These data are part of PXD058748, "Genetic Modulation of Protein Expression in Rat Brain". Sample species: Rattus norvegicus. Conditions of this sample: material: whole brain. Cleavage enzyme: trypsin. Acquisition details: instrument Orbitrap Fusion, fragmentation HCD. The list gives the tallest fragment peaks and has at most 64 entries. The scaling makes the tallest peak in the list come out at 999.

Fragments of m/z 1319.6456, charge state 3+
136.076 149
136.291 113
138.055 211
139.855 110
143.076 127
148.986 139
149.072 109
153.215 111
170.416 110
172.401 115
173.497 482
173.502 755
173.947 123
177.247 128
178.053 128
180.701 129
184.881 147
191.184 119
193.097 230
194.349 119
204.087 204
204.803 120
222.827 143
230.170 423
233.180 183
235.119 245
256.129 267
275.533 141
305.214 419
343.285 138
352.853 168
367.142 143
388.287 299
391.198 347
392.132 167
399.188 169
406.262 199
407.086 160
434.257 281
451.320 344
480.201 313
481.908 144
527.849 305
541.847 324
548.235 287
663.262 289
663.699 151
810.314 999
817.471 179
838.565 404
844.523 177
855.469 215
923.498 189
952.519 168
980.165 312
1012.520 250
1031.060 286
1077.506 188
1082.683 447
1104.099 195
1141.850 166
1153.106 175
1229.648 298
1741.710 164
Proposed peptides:
1. (+304.21)-TK(+304.21)PFPWGDGNHTLFHNPHMNPLPTGYEDE (90%)
Monoisotopic mass: 3955.9237 Da; Precursor error: -2.2 ppm; Explained intensity: 33%; Cleavages seen: 8 of 28; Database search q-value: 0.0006; Observed mass: 3955.915 Da
Peak annotations: 136.076 is imm(Y), 256.129 is PTG internal, 305.214 is intact tag, 392.132 is y3, 406.262 is b1, 480.201 is NPHM internal, 541.847 is b4²⁺, 548.235 is PTGYE internal, 663.262 is PTGYED internal, 810.314 is y7, 838.565 is b2, 923.498 is b11²⁺, 1082.683 is b4, 1104.099 is b14²⁺, 1229.648 is b16²⁺